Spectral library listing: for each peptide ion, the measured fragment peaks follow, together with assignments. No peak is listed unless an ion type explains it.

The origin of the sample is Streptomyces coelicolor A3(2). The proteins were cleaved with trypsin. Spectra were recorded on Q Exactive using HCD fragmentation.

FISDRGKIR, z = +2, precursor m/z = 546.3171
mz=112.086, y=7, label=imm. R-NH3
mz=120.080, y=100, label=imm. F
mz=157.107, y=3, label=y1-H2O
mz=158.091, y=7, label=y1-NH3
mz=175.118, y=55, label=y1
mz=186.122, y=4, label=int(GK)
mz=203.065, y=1, label=int(SD)
mz=233.163, y=59, label=a2
mz=261.157, y=9, label=b2
mz=271.175, y=2, label=y2-NH3
mz=288.201, y=4, label=y2
mz=306.699, y=8, label=y5-NH3++
mz=315.211, y=48, label=y5++
mz=342.222, y=2, label=int(RGK)
mz=348.188, y=1, label=b3
mz=364.210, y=3, label=y6-NH3++
mz=372.725, y=3, label=y6++
mz=407.727, y=4, label=y7-NH3++
mz=416.240, y=2, label=y7++
mz=416.295, y=3, label=y3
mz=456.290, y=4, label=y4-NH3
mz=464.266, y=5, label=y8-NH3++
mz=472.780, y=2, label=y8++
mz=473.319, y=14, label=y4
mz=537.311, y=15, label=precursor-H2O++
mz=537.805, y=31, label=precursor-NH3++
mz=612.391, y=9, label=y5-NH3
mz=619.316, y=4, label=b5
mz=727.413, y=4, label=y6-NH3
mz=804.431, y=14, label=b7
mz=813.459, y=1, label=y7-H2O
mz=814.446, y=44, label=y7-NH3
mz=889.517, y=15, label=a8
mz=899.500, y=4, label=b8-H2O
mz=917.508, y=8, label=b8
mz=927.527, y=6, label=y8-NH3
Confidence: 0.99